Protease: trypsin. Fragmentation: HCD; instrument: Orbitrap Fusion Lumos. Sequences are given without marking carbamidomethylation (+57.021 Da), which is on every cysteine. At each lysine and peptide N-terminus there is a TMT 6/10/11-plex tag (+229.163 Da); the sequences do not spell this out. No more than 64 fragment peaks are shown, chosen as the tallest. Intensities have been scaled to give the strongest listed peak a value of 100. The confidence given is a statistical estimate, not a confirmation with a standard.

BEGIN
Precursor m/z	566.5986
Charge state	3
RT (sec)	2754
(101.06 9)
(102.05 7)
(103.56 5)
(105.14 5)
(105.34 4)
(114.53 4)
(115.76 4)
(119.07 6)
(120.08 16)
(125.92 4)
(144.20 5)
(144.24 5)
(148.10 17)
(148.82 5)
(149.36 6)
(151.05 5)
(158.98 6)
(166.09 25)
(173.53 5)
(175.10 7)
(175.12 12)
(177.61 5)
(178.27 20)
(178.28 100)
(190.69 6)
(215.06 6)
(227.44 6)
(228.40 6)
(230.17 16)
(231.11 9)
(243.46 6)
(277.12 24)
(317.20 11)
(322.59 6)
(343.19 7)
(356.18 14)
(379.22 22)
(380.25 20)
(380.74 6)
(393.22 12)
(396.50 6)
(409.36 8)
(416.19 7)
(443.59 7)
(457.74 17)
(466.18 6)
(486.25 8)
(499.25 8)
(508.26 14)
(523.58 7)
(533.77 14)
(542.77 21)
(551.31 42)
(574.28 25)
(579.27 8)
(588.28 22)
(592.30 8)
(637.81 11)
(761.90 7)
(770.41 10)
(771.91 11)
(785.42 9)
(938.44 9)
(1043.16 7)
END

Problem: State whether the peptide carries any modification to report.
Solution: No, none.

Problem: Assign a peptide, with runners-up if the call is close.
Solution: SPHPHETCVEEF
Estimated probability: 99%

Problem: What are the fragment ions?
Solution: 166.09: y_1 +F | 317.20: b_1 +S | 551.31: b_3 +PH | 785.42: b_5 +PH | 393.22: b_5^2 | 457.74: b_6^2 +E | 508.26: b_7^2 +T | 588.28: b_8^2 +C | 637.81: b_9^2 +V | 277.12: y_2-18 | 499.25: b_7-18^2 | 579.27: b_8-18^2 | 102.05: imm E | 120.08: imm F | 230.17: intact tag

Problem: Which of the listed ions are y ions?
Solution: y1.

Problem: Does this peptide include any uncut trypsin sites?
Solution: No missed sites.

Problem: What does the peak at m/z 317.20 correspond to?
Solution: The signal at m/z 317.20 corresponds to b_1, namely the first residue (S), charge 1+.

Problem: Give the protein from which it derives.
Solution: Apolipoprotein M (APOM, A0A8C0MAQ8, Canis lupus), residues 150 to 161; number of other genes with the same peptide: 1.